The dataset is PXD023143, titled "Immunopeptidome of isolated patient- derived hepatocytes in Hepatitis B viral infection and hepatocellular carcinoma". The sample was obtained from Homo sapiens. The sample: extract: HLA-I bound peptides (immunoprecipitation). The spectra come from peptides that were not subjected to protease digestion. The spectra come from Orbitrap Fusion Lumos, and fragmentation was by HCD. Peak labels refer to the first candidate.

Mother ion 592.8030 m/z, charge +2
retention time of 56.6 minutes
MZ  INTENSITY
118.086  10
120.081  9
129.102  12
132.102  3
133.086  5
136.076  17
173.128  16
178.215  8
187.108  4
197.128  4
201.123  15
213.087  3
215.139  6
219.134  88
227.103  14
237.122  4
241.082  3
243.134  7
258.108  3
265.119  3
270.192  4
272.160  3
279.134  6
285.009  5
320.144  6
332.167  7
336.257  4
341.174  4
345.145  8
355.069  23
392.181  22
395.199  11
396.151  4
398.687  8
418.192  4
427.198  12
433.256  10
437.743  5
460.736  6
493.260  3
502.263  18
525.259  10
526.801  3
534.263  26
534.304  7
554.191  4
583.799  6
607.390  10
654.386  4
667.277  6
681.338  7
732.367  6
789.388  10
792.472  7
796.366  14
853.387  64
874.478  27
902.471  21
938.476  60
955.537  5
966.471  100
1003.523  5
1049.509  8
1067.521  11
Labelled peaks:
- 118.086: y1
- 219.134: y2
- 270.192: b2
- 433.256: b3
- 534.304: b4
- 681.338: b5
- 341.174: b5++
- 796.366: b6
- 398.687: b6++
- 853.387: b7
- 427.198: b7++
- 966.471: b8
- 1067.521: b9
- 534.263: b9++
- 201.123: y2-H2O
- 332.167: b5-H2O++
- 732.367: b6-CH4SO
- 789.388: b7-CH4SO
- 418.192: b7-H2O++
- 902.471: b8-CH4SO
- 1003.523: b9-CH4SO
- 1049.509: b9-H2O
- 525.259: b9-H2O++
- 938.476: a8
- 583.799: p-H2O++
- 197.128: IT-H2O internal
- 215.139: IT internal
- 237.122: YT-CO internal
- 265.119: YT internal
- 272.160: GIT internal
- 136.076: immonium Y
Peptide: RLYTM[Oxidation]DGITV
Certainty: 0.99
Modifications: oxidation on M5; Precursor mass error: +0.6 ppm; Share of listed intensity explained: 67%; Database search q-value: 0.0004; Taxon: Homo sapiens